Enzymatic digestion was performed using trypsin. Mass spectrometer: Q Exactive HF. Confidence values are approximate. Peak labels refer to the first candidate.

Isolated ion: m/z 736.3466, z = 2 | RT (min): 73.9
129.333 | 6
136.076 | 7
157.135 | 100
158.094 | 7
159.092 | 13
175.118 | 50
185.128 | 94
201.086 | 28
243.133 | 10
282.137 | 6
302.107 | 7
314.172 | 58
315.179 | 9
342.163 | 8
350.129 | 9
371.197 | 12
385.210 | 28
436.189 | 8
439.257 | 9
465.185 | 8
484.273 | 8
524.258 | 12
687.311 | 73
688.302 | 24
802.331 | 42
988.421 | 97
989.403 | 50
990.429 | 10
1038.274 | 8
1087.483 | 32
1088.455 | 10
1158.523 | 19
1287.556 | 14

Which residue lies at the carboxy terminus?
It is arginine (R).

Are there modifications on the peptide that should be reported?
Modifications to report: none.

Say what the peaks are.
y1 +R	175.118
y5	687.311
y6 +D	802.331
y7 +W	988.421
y8 +V	1087.483
y9 +A	1158.523
y10 +E	1287.556
b2 +AL	185.128
b3 +E	314.172
b4 +A	385.210
b5 +V	484.273
y1-17	158.094
y3-17	436.189
a2	157.135
int EA	201.086
int LE	243.133
Imm-Y	136.076
Imm-W	159.092

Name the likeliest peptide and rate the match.
ALEAVWDYAYDR [firm]

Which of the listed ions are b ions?
b2, b3, b4 and b5.

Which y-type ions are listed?
y1, y5, y6, y7, y8, y9 and y10.